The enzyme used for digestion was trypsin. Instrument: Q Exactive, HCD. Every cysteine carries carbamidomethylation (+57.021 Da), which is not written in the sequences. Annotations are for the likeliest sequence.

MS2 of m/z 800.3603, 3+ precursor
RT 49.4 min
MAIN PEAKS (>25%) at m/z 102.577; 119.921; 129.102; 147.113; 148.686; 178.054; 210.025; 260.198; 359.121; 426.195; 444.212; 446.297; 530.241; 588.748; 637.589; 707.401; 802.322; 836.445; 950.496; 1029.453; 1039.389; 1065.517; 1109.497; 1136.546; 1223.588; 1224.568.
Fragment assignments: 147.113 is y1+ +K, 260.198 is y2+ +L, 446.297 is y4+ +SV, 707.401 is y6+ +NF, 836.445 is y7+ +E, 950.496 is y8+ +N, 1065.517 is y9+ +D, 1136.546 is y10+ +A, 1223.588 is y11+ +S, 359.121 is b4+, 802.322 is b9+, 1029.453 is b11+ +VQ, 129.102 is y1-H2O+
Possible sequences:
- AN[Deamidated]GDIGSADVQM[Oxidation]SADNENFSVLK 95%
Modifications: deamidation on N2 and oxidation on M12; Chemical formula: C98H155N27O41S; Theoretical neutral mass: 2398.0594 Da; Mass error: -0.2 ppm; Share of listed intensity explained: 56%; Backbone bonds with an ion: 12 of 22; Neutral mass: 2398.059 Da; Order not fixed by the main ion series: A1-D4, I5-D9, V10-Q11, N18-F19, S20-V21